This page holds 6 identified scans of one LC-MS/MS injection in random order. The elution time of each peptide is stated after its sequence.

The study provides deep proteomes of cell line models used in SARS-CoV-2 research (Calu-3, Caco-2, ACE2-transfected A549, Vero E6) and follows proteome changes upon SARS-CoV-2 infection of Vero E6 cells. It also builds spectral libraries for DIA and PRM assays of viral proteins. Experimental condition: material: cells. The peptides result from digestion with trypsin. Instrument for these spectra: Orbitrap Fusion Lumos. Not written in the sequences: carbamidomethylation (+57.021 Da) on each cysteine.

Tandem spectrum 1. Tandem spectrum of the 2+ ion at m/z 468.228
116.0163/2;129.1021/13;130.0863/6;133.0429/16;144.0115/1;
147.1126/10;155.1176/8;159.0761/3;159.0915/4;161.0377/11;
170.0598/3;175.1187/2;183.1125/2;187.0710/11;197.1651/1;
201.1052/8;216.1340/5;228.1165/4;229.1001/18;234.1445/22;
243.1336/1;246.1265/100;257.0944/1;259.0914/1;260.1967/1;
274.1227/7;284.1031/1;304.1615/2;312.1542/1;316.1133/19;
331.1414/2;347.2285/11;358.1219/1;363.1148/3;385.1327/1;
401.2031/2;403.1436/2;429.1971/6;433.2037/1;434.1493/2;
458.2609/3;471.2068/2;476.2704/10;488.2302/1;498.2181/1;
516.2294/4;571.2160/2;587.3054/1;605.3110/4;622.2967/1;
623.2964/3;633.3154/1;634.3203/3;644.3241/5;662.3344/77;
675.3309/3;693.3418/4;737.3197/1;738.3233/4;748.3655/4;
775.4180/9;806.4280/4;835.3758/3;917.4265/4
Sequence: CIGEELSK
Conf.: strong, 85%
Alternatives: CIGEEISK - very weak, 10%
I/L variants: identical fragment masses.
Assignments for the leading candidate:
mz,ion
129.1021,y1-H2O+
130.0863,y1-NH3+
133.0429,a1+
147.1126,y1+
159.0761,GE-CO internal
187.0710,GE internal
216.1340,y2-H2O+
234.1445,y2+
243.1336,EL internal
246.1265,a2+
259.0914,EE internal
274.1227,b2+
316.1133,GEE internal
331.1414,b3+
347.2285,y3+
429.1971,IGEE internal
458.2609,y4-H2O+
476.2704,y4+
571.2160,b5-H2O+
587.3054,y5-H2O+
605.3110,y5+
644.3241,y6-H2O+
662.3344,y6+
775.4180,y7+
RT (min): 5.5

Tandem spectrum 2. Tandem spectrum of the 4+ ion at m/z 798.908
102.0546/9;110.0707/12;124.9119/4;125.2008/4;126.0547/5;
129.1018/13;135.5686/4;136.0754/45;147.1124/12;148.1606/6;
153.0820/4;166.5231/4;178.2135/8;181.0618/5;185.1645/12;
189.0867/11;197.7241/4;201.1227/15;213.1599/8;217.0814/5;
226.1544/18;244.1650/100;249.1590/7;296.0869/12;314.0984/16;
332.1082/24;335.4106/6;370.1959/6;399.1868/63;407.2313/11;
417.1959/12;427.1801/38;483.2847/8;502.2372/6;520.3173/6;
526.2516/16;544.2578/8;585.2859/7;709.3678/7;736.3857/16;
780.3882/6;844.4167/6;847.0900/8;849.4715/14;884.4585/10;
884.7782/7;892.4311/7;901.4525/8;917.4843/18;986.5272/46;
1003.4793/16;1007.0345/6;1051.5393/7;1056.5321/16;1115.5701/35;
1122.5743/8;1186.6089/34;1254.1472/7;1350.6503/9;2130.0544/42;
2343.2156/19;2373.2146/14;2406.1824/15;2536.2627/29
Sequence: ESDIVLYALDRDPTAYALAEHLSELYPK
Conf.: very strong, 99%
Assignments:
mz,ion
102.0546,a1+
110.0707,imm. H
129.1018,y1-H2O+
136.0754,imm. Y
147.1124,y1+
185.1645,IV-CO internal
189.0867,a2+
201.1227,LS internal
213.1599,IV internal
217.0814,b2+
226.1544,y2-H2O+
244.1650,y2+
314.0984,b3-H2O+
332.1082,b3+
407.2313,y3+
427.1801,b4-H2O+
520.3173,y4+
526.2516,b5-H2O+
544.2578,b5+
736.3857,y6+
849.4715,y7+
986.5272,y8+
1115.5701,y9+
1186.6089,y10+
2373.2146,y21+
2536.2627,y22+
RT (min): 16.4

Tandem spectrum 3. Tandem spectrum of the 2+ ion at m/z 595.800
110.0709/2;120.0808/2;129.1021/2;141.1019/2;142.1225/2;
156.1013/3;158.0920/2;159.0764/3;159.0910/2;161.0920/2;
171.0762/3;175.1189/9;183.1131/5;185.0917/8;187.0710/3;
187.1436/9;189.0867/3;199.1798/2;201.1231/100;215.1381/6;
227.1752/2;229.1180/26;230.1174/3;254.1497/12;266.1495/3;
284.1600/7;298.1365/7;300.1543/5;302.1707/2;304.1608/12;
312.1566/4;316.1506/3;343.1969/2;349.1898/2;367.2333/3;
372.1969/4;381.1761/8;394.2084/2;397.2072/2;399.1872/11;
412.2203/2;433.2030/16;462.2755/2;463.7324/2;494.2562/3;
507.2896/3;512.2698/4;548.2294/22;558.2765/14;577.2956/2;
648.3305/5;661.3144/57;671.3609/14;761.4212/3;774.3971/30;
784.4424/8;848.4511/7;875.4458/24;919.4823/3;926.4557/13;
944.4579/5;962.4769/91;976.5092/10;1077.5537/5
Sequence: DISTILDEER
Conf.: very strong, 99%
Assignments:
mz,ion
158.0920,y1-NH3+
161.0920,ST-CO internal
171.0762,ST-H2O internal
175.1189,y1+
187.1436,TI-CO internal
189.0867,ST internal
199.1798,IL-CO internal
201.1231,a2+
215.1381,TI internal
227.1752,IL internal
229.1180,b2+
284.1600,IST-H2O internal
298.1365,b3-H2O+
302.1707,IST internal
304.1608,y2+
316.1506,b3+
399.1872,b4-H2O+
433.2030,y3+
512.2698,b5-H2O+
548.2294,y4+
661.3144,y5+
774.3971,y6+
875.4458,y7+
944.4579,y8-H2O+
962.4769,y8+
RT (min): 12.0

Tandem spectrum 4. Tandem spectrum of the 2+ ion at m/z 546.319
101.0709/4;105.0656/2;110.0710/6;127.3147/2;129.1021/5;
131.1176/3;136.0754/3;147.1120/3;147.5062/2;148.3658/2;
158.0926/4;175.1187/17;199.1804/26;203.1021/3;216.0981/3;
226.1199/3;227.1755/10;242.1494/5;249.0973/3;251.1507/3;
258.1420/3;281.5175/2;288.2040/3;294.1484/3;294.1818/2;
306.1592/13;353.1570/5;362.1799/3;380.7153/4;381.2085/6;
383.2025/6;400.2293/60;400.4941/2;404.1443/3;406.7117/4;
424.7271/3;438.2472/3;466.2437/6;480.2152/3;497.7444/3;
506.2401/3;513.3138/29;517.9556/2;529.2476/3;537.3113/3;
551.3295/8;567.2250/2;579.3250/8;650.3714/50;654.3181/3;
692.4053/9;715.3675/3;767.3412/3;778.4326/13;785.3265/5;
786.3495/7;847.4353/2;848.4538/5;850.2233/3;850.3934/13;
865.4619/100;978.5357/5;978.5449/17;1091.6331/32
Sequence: LLSQHLPQR
Conf.: very strong, 99%
Assignments:
mz,ion
101.0709,imm. Q
110.0710,imm. H
158.0926,y1-NH3+
175.1187,y1+
199.1804,a2+
216.0981,SQ internal
226.1199,PQ internal
227.1755,b2+
251.1507,HL internal
353.1570,SQH internal
381.2085,y6-NH3++
383.2025,y3-NH3+
400.2293,y3+
466.2437,LSQH internal
513.3138,y4+
537.3113,precursor-H2O++
551.3295,a5+
579.3250,b5+
650.3714,y5+
692.4053,b6+
778.4326,y6+
865.4619,y7+
978.5449,y8+
1091.6331,precursor+
RT (min): 5.0

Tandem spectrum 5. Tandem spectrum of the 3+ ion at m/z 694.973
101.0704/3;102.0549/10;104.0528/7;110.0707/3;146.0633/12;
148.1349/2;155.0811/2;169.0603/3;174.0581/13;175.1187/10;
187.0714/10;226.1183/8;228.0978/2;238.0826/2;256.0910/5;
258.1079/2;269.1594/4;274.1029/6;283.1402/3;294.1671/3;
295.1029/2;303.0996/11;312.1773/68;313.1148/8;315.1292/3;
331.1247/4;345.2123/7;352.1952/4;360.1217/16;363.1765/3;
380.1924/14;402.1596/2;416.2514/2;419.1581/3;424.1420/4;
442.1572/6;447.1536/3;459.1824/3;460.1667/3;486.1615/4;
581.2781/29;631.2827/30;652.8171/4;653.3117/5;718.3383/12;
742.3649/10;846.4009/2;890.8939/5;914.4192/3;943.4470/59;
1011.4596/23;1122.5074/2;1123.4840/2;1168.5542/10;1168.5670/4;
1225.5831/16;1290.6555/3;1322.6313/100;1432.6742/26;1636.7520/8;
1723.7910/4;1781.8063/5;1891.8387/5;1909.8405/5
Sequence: (+42.01)-MEGSGEQPGPQPQHPGDHR
Conf.: very strong, 99%
Assignments:
mz,ion
101.0704,imm. Q
102.0549,imm. E
104.0528,imm. M
110.0707,imm. H
146.0633,a1+
155.0811,PG internal
169.0603,EG-H2O internal
174.0581,b1+
175.1187,y1+
187.0714,EG internal
226.1183,QP internal
256.0910,EGS-H2O internal
258.1079,EQ internal
274.1029,EGS internal
283.1402,QPG internal
294.1671,y2-H2O+
303.0996,b2+
312.1773,y2+
315.1292,GEQ internal
331.1247,EGSG internal
360.1217,b3+
363.1765,PQH internal
380.1924,QPGP internal
402.1596,SGEQ internal
419.1581,a4+
447.1536,b4+
486.1615,b5-H2O+
581.2781,y5+
652.8171,y12-H2O++
653.3117,y12-NH3++
718.3383,y6+
846.4009,y7+
943.4470,y8+
1168.5670,y10+
1225.5831,y11+
1322.6313,y12+
1432.6742,y13-H2O+
1636.7520,y15+
1723.7910,y16+
1891.8387,y18-H2O+
1909.8405,y18+
RT (min): 5.0

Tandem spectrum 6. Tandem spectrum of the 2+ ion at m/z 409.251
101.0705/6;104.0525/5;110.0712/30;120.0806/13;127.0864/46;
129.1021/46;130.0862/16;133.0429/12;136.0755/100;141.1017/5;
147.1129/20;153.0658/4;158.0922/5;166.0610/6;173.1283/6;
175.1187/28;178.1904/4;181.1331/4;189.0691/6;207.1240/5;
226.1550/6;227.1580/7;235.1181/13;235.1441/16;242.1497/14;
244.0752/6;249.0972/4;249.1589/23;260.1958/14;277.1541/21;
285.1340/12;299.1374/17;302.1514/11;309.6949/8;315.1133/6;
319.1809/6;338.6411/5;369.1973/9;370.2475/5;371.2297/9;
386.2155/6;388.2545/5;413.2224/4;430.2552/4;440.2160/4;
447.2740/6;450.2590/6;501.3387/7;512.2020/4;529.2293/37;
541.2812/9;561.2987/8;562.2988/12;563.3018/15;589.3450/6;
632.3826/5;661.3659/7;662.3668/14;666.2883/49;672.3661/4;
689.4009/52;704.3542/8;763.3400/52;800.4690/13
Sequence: KGMLQLK
Conf.: very strong, 99%
Assignments:
mz,ion
101.0705,imm. Q
104.0525,imm. M
129.1021,y1-H2O+
130.0862,y1-NH3+
147.1129,y1+
260.1958,y2+
370.2475,y3-H2O+
371.2297,y3-NH3+
388.2545,y3+
413.2224,b4-NH3+
501.3387,y4+
541.2812,b5-NH3+
632.3826,y5+
689.4009,y6+
RT (min): 4.9